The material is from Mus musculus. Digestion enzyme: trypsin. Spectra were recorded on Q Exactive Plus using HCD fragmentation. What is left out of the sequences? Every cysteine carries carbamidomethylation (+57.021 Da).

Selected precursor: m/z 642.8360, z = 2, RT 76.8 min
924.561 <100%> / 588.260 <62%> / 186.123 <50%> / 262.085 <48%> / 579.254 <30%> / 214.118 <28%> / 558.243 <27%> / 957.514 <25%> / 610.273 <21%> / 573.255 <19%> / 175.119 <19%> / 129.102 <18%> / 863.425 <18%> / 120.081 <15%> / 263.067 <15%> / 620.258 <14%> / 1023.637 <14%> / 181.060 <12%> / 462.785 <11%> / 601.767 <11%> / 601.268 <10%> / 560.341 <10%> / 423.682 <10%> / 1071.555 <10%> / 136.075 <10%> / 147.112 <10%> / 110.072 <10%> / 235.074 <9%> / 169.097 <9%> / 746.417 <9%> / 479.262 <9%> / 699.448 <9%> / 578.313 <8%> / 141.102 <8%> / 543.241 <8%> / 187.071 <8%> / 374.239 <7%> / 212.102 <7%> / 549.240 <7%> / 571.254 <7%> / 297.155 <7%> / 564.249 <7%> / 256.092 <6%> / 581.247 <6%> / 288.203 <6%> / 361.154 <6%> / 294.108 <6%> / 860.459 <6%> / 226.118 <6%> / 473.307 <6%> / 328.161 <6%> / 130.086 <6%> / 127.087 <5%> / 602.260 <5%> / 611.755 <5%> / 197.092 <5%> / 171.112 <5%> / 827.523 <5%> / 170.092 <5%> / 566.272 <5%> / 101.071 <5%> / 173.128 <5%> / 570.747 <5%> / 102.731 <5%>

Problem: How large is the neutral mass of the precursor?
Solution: 1283.657 Da, the result of (m/z minus 1.00728) times 2.

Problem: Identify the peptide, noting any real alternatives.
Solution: NVNPNWSVNIK
Match probability: 99%

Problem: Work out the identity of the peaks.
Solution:
186.12	a2
214.12	b2
957.51	y8
129.10	y1-H2O
560.34	y5
1071.56	y9
147.11	y1
746.42	y6
479.26	y8++
374.24	y3
860.46	y7
473.31	y4
328.16	b3
130.09	y1-NH3
197.09	b2-NH3

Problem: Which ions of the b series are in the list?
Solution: b2 and b3.